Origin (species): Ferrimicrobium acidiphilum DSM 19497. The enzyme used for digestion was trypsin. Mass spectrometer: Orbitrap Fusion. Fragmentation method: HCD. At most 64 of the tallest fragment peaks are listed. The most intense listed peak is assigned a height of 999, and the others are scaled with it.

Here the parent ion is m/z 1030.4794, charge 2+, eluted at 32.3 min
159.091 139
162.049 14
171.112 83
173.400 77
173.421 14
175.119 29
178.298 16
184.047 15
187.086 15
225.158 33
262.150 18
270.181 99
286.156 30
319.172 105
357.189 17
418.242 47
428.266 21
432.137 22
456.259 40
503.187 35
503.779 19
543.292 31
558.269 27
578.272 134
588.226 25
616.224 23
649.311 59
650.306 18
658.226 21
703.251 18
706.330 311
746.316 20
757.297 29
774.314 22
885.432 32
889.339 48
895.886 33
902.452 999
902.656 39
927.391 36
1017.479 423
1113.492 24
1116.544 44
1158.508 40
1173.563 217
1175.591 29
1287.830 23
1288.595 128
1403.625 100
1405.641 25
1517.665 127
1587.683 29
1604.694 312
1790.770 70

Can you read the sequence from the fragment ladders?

Taking the precursor at m/z 1030.4794 with its charge of 2+, we get a neutral mass of 2058.944 Da.

y series | from C-terminus | start H2O + H+ (19.018):
y1 175.119: +156.101 = R
y2 262.150: +87.031 = S
y3 319.172: +57.022 = G
y4 418.242: +99.070 = V
y5 578.272: +160.030 = C(+57.02)
y6 649.311: +71.039 = A
y7 706.330: +57.019 = G
y9 902.452: +196.122 = a gap, perhaps P + V
y10 1017.479: +115.027 = D
y11 1116.544: +99.065 = V
y12 1173.563: +57.019 = G
y13 1288.595: +115.032 = D
y14 1403.625: +115.030 = D
y15 1517.665: +114.040 = N
y16 1604.694: +87.029 = S
y17 1790.770: +186.076 = W
MH+ - last y ion: 269.18 = a gap, perhaps L/I + R

b ions in order from the N-terminus, measured from a proton (1.007):
b2 171.112: +170.105 = a gap, perhaps A + V, or G + L/I
b3 270.181: +99.069 = V
b4 456.259: +186.078 = W
b5 543.292: +87.033 = S
b(n) 1158.508: +615.216 = residues left unassigned

So far the sequence reads {170.105}VWSNDDGVD{196.122}GAC(+57.02)VGSR, with masses in place of the unread parts.

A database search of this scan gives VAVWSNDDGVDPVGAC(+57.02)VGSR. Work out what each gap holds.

170.105 = VA (calculated 170.106)
196.122 = PV (calculated 196.121)
The peptide's calculated mass is 2058.943 Da.

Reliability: secure, 99%
Ions assigned: 175.12 y1, 262.15 y2, 319.17 y3, 418.24 y4, 578.27 y5, 649.31 y6, 706.33 y7, 902.45 y9, 1017.48 y10, 1116.54 y11, 1173.56 y12, 1288.60 y13, 1403.63 y14, 1517.67 y15, 1604.69 y16, 1790.77 y17, 895.89 y17^2, 171.11 b2, 270.18 b3, 456.26 b4, 543.29 b5, 1158.51 b11, 885.43 y9-NH3, 1587.68 y16-NH3, 927.39 b9-NH3, 428.27 a4, 286.16 int VW, 432.14 int SNDD, 503.19 int WSND, 159.09 imm. W